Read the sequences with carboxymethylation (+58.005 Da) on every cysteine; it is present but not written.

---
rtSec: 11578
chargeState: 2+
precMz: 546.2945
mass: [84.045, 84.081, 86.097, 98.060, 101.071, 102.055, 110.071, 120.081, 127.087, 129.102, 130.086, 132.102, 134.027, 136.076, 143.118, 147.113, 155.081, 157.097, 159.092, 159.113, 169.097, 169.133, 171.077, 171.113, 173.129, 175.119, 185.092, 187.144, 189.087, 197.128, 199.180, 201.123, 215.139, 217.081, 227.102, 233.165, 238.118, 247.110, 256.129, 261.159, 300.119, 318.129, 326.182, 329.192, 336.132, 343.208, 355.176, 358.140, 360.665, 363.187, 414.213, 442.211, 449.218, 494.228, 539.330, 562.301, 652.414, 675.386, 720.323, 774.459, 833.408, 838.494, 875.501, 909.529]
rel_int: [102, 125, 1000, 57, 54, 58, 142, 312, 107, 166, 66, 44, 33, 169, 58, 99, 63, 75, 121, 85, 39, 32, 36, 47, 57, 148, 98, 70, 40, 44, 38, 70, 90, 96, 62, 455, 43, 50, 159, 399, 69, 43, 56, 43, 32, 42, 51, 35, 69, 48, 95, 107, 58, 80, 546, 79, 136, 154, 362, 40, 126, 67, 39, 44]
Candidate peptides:
1. TDTVLILCR [65%]
2. TDTVIILCR [35%]
Leucine and isoleucine cannot be told apart here.
Ion assignments for the first candidate:
  86.097 immonium L/I
  675.386 y5
  175.119 y1
  217.081 b2
  562.301 y4
  300.119 b3-H2O
  449.218 y3
  318.129 b3
  774.459 y6
  189.087 a2
  875.501 y7
  336.132 y2
Likely co-fragmented peptide: IFLPEMSEK, charge 2, m/z 547.28; its peaks: y1 147.113, b2 261.159, y3 363.187, y4 494.228, y6 720.323, y7 833.408

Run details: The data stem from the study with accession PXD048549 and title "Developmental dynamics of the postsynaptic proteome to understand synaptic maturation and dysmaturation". The study's record names Callithrix jacchus and Mus musculus. Experimental condition: health: normal; time: adult; extract: postsynaptic density fraction. Proteins were proteolysed with trypsin. The spectra come from Q Exactive HF-X, and fragmentation was by HCD.